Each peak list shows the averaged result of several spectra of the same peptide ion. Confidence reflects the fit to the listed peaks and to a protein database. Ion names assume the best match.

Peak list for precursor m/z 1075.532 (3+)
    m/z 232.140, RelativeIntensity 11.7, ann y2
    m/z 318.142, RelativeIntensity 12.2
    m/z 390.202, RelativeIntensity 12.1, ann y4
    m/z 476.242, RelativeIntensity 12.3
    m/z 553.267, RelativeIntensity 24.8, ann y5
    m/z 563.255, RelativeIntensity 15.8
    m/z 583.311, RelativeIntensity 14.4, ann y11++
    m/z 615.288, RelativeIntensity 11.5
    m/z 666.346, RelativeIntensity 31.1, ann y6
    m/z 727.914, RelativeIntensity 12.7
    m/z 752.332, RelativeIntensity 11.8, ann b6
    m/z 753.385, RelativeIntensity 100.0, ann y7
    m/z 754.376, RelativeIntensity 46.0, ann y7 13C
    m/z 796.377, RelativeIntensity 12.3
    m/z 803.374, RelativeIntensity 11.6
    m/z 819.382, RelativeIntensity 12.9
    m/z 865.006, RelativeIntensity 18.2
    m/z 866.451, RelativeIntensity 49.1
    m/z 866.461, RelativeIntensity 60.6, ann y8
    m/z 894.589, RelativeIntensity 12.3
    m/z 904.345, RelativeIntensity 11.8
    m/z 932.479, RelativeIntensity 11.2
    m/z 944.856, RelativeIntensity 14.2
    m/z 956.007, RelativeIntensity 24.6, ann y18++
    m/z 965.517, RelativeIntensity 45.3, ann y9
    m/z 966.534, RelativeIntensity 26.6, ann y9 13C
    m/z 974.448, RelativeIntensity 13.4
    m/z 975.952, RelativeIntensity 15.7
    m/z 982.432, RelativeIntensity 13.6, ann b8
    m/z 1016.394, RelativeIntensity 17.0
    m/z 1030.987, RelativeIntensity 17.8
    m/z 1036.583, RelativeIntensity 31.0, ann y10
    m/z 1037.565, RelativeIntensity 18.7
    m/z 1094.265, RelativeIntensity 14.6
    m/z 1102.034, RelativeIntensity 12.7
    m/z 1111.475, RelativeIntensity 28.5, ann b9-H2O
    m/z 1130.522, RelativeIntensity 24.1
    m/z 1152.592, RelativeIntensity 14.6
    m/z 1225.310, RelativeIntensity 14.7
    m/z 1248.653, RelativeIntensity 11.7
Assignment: MTQIMFETFNAPAMYVAIQ(deam)AVLSLYASGR
Confidence: weak
Lower-ranked matches: MTQIMFETFN(deam)APAMYVAIQAVLSLYASGR - very weak
Same sequence; the site is what is uncertain.

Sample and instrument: Species: Zea mays. Peptides were fragmented with CID.